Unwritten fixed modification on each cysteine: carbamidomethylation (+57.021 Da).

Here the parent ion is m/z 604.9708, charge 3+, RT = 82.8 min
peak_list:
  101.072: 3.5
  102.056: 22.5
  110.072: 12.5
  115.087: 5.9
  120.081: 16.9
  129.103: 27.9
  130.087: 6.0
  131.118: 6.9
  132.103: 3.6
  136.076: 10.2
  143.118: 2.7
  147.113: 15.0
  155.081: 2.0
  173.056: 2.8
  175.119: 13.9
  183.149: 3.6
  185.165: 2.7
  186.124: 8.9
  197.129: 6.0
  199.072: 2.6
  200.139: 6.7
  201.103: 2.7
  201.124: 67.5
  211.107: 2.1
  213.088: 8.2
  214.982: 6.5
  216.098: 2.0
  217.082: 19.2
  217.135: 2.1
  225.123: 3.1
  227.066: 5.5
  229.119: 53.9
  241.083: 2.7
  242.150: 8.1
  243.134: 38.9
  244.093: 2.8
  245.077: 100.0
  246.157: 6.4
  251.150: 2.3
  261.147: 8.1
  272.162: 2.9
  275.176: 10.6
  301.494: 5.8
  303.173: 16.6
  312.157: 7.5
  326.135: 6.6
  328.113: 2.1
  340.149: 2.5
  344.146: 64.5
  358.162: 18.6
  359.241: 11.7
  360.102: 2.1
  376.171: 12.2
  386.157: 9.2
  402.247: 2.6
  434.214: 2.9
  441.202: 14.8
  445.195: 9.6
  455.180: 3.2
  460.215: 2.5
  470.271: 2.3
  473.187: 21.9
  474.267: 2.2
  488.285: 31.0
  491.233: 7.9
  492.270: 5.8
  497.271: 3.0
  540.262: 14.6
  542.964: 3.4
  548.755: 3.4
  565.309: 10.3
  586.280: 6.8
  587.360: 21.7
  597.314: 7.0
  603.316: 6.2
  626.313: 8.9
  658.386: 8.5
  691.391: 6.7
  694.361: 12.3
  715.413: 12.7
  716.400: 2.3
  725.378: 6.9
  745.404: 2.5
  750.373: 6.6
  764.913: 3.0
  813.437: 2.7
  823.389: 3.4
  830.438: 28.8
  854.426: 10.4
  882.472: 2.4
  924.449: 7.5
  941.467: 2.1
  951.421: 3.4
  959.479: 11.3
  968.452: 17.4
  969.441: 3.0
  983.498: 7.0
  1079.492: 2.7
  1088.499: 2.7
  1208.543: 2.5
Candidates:
#1 GKPDVEVEEN[Deamidated]GAVEIAR 99%
PTMs: deamidation on N10
Molecular formula: C76H125N21O30
Bonds covered: 13 of 16
From protein: Protein kinase cAMP-dependent type II regulatory subunit beta (PRKAR2B, A0A8V0XVM7)
Location: 332-348
Taxon: Gallus gallus
Observed mass: 1811.891 Da
Order not shown by the fragments: G1-K2, P3-V5
Peak labels: 175.119 y1; 246.157 y2; 359.241 y3; 488.285 y4; 587.360 y5; 658.386 y6; 715.413 y7; 830.438 y8; 959.479 y9; 186.124 b2; 497.271 b5; 626.313 b6; 725.378 b7; 854.426 b8; 470.271 y4-H2O; 941.467 y9-H2O; 1208.543 b12-H2O; 102.056 imm E

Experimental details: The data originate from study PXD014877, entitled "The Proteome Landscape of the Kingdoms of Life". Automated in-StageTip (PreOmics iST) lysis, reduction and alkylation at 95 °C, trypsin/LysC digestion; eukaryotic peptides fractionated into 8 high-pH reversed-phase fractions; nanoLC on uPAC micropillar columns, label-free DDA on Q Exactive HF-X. Conditions of this sample: organism: Gallus gallus; fraction: high-pH fraction 7. Peptides were generated by digestion with trypsin. The data were collected using HCD fragmentation.